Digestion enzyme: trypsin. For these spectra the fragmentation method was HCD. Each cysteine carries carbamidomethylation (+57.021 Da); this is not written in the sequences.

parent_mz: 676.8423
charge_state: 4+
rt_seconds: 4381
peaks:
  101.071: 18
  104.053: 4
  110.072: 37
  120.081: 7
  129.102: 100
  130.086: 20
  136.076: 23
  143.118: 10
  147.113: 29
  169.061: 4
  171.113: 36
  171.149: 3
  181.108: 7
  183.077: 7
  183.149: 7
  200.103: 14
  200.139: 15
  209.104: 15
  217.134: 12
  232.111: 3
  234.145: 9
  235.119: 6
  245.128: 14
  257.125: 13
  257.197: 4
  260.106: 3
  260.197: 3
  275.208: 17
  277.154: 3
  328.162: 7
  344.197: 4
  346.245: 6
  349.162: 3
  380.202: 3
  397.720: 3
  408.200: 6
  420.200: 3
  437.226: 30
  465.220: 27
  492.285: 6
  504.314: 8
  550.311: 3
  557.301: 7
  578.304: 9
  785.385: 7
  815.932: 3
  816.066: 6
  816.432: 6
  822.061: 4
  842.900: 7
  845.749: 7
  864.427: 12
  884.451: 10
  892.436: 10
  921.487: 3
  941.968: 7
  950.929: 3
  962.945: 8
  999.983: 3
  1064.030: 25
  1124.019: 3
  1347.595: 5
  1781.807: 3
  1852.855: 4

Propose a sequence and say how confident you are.
LGAQAHPFVVDCSQREEIYSAAKK
Match confidence: 99%

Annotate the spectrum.
  101.071 imm(Q)
  110.072 imm(H)
  120.081 imm(F)
  129.102 y1-H2O
  130.086 y1-NH3
  136.076 imm(Y)
  143.118 a2
  147.113 y1
  171.113 b2
  181.108 internal-AH-CO
  200.103 internal-AQ
  200.139 internal-AK
  209.104 internal-AH
  217.134 internal-PF-CO
  235.119 internal-HP
  245.128 internal-PF
  257.125 internal-GAQ
  257.197 y2-H2O
  275.208 y2
  277.154 internal-IY
  328.162 internal-GAQA
  344.197 internal-PFV
  346.245 y3
  408.200 internal-AQAH
  504.314 y5
  550.311 a6
  578.304 b6
  785.385 y13^2
  842.900 y14^2
  864.427 y23^3
  892.436 y15^2
  921.487 b9
  941.968 y16^2
  962.945 b17^2
  1064.030 y18^2

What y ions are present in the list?
y1, y2, y3, y5, y13, y14, y15, y16, y18 and y23.

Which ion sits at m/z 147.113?
The peak at m/z 147.113 is assigned to y1, which represents the last residue (K), charge 1+.